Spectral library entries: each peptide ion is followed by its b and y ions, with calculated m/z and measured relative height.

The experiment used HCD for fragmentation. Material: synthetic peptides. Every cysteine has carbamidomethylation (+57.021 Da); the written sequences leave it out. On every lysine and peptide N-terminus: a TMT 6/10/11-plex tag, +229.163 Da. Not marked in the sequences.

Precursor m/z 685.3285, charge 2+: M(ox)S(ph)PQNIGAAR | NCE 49
[175.119,999] [y1]
[246.156,120] [y2]
[301.174,30] [y6++]
[317.193,80] [y3]
[374.215,280] [y4]
[377.206,80] [b1]
[487.299,160] [y5]
[601.342,160] [y6]
[729.400,70] [y7]
[826.453,619] [y8]

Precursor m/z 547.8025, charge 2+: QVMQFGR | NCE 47
[175.119,539] [y1]
[232.140,130] [y2]
[358.229,999] [b1]
[379.209,100] [y3]
[457.297,789] [b2]
[507.267,40] [y4]
[588.338,270] [b3]
[638.308,60] [y5]
[716.396,90] [b4]
[737.376,50] [y6]

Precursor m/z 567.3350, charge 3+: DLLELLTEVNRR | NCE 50
[166.114,10] [y2++]
[175.119,619] [y1]
[272.669,60] [y4++]
[331.220,20] [y2]
[345.197,999] [b1]
[387.714,10] [y6++]
[445.263,10] [y3]
[458.281,959] [b2]
[571.365,609] [b3]
[700.408,559] [b4]
[774.422,20] [y6]
[813.492,60] [b5]

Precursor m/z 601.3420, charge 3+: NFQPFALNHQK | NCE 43
[321.200,90] [y3++]
[344.213,390] [b1]
[376.276,490] [y1]
[378.222,10] [y4++]
[491.282,430] [b2]
[504.334,450] [y2]
[592.343,50] [y8++]
[619.340,999] [b3]
[641.393,120] [y3]
[716.393,40] [b4]
[755.436,60] [y4]
[863.461,120] [b5]
[868.520,20] [y5]
[934.498,100] [b6]
[939.557,10] [y6]
[1047.583,20] [b7]
[1161.625,10] [b8]

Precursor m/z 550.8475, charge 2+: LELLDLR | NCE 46
[175.119,639] [y1]
[288.203,999] [y2]
[343.254,180] [b1]
[403.230,30] [y3]
[472.297,519] [b2]
[516.314,20] [y4]
[585.381,290] [b3]
[629.398,60] [y5]
[698.465,80] [b4]
[758.441,30] [y6]
[813.492,220] [b5]

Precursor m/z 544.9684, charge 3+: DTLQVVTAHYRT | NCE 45
[276.167,60] [y2]
[288.648,120] [y4++]
[324.167,30] [y5++]
[345.197,240] [b1]
[374.690,20] [y6++]
[439.230,180] [y3]
[446.245,999] [b2]
[559.329,839] [b3]
[576.289,100] [y4]
[647.326,330] [y5]
[687.387,909] [b4]
[748.374,320] [y6]
[786.456,140] [b5]
[847.442,140] [y7]
[885.524,10] [b6]
[946.510,40] [y8]